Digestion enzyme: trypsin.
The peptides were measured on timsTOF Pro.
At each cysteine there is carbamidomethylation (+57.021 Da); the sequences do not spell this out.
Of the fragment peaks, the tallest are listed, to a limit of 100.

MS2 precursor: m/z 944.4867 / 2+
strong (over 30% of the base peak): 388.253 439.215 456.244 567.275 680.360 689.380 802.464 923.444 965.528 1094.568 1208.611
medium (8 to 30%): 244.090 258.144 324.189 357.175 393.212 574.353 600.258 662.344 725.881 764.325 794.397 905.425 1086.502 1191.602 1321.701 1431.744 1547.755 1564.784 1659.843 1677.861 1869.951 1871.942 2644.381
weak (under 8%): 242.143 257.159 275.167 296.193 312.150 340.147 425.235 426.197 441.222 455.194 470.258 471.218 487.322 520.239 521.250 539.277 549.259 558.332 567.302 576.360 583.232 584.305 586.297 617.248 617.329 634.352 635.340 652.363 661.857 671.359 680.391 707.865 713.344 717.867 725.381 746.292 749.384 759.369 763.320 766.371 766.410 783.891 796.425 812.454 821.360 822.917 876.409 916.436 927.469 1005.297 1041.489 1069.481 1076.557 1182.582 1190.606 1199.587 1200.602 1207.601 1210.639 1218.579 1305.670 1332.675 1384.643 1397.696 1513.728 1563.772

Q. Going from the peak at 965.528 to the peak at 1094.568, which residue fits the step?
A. Difference 129.040, in line with glutamate (E) (residue mass 129.043).

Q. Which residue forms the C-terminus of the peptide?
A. Lysine, symbol K.

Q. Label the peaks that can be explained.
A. [(244.090, "int DQ"), (257.159, "y2-H2O"), (258.144, "y2-NH3"), (275.167, "y2"), (296.193, "a3"), (324.189, "b3"), (357.175, "int IDQ"), (388.253, "y3"), (439.215, "b4"), (456.244, "int VIDQ"), (470.258, "int IDQL"), (471.218, "int DQLN"), (487.322, "y4"), (520.239, "int LNEY"), (539.277, "y9-NH3++"), (549.259, "b5-H2O"), (567.275, "b5"), (574.353, "y5"), (652.363, "a6"), (662.344, "b6-H2O"), (680.360, "b6"), (689.380, "y6"), (725.381, "y12++"), (725.881, "y12++ M+1"), (766.410, "a7"), (794.397, "b7"), (802.464, "y7"), (905.425, "b8-H2O"), (923.444, "b8"), (965.528, "y8"), (1069.481, "b9-NH3"), (1076.557, "y9-H2O"), (1086.502, "b9"), (1094.568, "y9"), (1190.606, "y10-H2O"), (1199.587, "b10"), (1208.611, "y10"), (1321.701, "y11"), (1431.744, "y12-H2O"), (1547.755, "y13-NH3"), (1564.784, "y13"), (1659.843, "y14-H2O"), (1677.861, "y14")]

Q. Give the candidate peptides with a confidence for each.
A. [Gln->pyro-Glu]-QVIDQLNEYLDSVIQK
Match probability: 99%